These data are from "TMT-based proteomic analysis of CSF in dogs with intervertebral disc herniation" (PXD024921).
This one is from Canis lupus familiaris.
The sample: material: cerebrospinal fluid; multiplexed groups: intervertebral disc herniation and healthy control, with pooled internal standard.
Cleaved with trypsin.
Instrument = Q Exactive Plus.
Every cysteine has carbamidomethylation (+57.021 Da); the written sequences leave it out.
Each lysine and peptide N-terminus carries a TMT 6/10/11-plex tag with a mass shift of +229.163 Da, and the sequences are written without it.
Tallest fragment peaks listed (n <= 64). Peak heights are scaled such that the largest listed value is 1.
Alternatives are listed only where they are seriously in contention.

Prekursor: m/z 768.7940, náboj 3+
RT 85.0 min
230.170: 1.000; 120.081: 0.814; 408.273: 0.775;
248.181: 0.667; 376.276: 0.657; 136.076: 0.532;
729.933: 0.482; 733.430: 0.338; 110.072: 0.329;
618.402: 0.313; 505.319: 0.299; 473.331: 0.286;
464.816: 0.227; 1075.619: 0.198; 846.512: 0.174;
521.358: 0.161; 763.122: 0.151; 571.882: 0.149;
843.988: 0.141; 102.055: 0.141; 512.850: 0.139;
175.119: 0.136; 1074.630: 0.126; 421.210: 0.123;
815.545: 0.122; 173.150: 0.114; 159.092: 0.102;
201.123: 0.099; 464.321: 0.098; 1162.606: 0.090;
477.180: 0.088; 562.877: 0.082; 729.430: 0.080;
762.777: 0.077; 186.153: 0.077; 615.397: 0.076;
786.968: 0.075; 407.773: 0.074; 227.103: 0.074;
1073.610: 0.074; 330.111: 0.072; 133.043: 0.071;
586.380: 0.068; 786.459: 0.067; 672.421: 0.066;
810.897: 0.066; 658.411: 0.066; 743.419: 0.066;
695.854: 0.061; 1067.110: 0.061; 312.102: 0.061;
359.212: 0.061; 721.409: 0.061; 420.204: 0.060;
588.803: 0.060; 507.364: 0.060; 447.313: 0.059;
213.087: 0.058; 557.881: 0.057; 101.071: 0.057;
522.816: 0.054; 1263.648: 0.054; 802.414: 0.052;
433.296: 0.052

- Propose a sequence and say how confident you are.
  LKDILTSNDIDIEK (confident)

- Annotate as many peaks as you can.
  immonium E = 102.055, tag ion = 230.170, y1+ = 376.276, b3++ = 408.273, b4++ = 464.816, y2+ = 505.319, b5++ = 521.358, b6-H2O++ = 562.877, b6++ = 571.882, internal KDI = 586.380, b7++ = 615.397, y3+ = 618.402, b8++ = 672.421, b9++ = 729.933, y4+ = 733.430, precursor-NH3+++ = 763.122, b3+ = 815.545, b11++ = 843.988, y5+ = 846.512, y8+ = 1162.606